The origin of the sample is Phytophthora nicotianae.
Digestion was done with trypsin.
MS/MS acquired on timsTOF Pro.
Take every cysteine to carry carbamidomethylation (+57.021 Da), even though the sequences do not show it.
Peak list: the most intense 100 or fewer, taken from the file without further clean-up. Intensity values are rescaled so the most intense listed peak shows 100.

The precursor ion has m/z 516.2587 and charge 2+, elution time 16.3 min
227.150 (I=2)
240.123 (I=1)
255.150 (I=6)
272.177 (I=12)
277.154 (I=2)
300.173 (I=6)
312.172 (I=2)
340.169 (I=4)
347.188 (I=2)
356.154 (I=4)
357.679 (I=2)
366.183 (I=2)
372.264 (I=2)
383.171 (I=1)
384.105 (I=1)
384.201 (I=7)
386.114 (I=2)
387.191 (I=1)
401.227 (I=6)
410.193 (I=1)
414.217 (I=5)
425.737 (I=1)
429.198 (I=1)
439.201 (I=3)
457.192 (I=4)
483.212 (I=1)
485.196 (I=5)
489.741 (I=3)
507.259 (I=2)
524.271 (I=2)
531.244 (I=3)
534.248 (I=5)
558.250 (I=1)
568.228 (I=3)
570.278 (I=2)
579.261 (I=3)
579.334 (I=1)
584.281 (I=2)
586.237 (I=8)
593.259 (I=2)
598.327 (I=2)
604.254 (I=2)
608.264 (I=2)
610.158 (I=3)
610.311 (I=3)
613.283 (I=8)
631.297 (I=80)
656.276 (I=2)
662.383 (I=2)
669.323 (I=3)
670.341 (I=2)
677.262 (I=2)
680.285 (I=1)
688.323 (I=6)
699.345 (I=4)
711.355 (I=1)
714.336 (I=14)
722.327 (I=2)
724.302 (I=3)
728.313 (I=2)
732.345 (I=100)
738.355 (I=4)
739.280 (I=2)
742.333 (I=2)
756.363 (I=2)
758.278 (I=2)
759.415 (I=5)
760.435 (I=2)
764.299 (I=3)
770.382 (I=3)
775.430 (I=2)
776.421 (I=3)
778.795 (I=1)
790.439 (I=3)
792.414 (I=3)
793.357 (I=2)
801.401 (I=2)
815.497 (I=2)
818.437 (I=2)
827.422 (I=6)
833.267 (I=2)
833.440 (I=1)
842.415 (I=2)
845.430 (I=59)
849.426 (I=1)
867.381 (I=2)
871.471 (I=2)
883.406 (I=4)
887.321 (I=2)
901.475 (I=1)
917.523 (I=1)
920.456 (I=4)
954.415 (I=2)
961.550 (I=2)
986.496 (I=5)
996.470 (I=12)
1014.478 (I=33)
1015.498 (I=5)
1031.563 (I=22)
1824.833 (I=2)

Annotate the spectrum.
a2 (272.177), b2 (300.173), y3-H2O (387.191), y7-H2O++ (414.217), p-H2O++ (507.259), y4 (534.248), y5-H2O (613.283), y5 (631.297), y6-H2O (714.336), y6 (732.345), b6-H2O (738.355), b6 (756.363), y7-H2O (827.422), y7 (845.430)

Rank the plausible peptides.
WLTPEEEK 0.99

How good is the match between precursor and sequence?
Theoretical m/z = 516.2558, thus error = +5.5 ppm.

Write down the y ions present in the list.
y4, y5, y6 and y7.

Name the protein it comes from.
Glutathione peroxidase (L917_00117, W2M4D6), residues 67 to 74 (shared; other genes: 3).